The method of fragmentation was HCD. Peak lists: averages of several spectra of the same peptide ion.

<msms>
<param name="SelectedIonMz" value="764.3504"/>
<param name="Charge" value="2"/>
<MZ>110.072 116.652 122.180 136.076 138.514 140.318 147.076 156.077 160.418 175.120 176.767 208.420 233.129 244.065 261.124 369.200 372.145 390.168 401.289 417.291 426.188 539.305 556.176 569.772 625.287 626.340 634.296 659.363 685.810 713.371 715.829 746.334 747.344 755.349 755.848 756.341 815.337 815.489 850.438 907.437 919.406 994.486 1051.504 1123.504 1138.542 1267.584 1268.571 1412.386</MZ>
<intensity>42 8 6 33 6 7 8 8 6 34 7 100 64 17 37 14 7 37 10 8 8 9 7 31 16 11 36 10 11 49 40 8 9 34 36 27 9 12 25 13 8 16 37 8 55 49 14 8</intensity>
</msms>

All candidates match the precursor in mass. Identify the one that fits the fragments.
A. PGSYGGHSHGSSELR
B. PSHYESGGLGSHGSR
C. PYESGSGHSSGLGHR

C, which is PYESGSGHSSGLGHR. Matching the b and y ions to the spectrum gives 4 for A, 4 for B and 16 for C.

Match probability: 99%
Peak identities: 110.072 (imm. H) | 136.076 (imm. Y) | 175.120 (y1) | 233.129 (a2) | 261.124 (b2) | 369.200 (y3) | 390.168 (b3) | 539.305 (y5) | 569.772 (y12^2+) | 625.287 (y13-H2O^2+) | 626.340 (y6) | 634.296 (y13^2+) | 713.371 (y7) | 715.829 (y14^2+) | 755.349 (precursor-H2O^2+) | 755.848 (precursor-NH3^2+) | 756.341 (precursor-NH3^2+ M+1) | 815.337 (b8) | 850.438 (y8) | 994.486 (y10) | 1051.504 (y11) | 1138.542 (y12) | 1267.584 (y13) | 1268.571 (y13 M+1)